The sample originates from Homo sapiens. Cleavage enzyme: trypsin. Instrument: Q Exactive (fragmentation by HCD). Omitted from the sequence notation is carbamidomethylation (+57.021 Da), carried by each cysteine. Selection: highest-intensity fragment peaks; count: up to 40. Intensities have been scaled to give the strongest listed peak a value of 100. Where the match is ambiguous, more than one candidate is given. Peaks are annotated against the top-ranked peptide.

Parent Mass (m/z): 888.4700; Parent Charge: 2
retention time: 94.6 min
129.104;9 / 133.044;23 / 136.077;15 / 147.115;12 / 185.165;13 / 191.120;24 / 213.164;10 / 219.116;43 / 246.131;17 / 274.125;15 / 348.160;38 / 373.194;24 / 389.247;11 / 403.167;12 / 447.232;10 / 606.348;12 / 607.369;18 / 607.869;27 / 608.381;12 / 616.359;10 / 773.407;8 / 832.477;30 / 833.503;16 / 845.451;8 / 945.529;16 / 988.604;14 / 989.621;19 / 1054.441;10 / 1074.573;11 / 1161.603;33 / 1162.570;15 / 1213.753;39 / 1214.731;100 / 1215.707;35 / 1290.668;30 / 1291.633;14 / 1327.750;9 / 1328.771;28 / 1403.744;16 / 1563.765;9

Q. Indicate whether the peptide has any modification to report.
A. Modifications to report: none.

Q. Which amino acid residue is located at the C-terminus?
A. K = lysine.

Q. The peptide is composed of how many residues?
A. Peptide length = 15 residues.

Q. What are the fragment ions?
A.
147.115,y1
389.247,y3
616.359,y5
945.529,y8
1074.573,y9
1161.603,y10
1290.668,y11
1403.744,y12
1563.765,y13
213.164,b2
373.194,b3
129.104,y1-H2O
185.165,a2
403.167,internal CLE
133.044,imm C(cam)

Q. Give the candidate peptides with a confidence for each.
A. VLCLESEISENILEK [99%]

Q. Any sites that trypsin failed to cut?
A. No, none.

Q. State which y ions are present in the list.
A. y1, y3, y5, y8, y9, y10, y11, y12 and y13.

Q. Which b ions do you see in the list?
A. b2 and b3.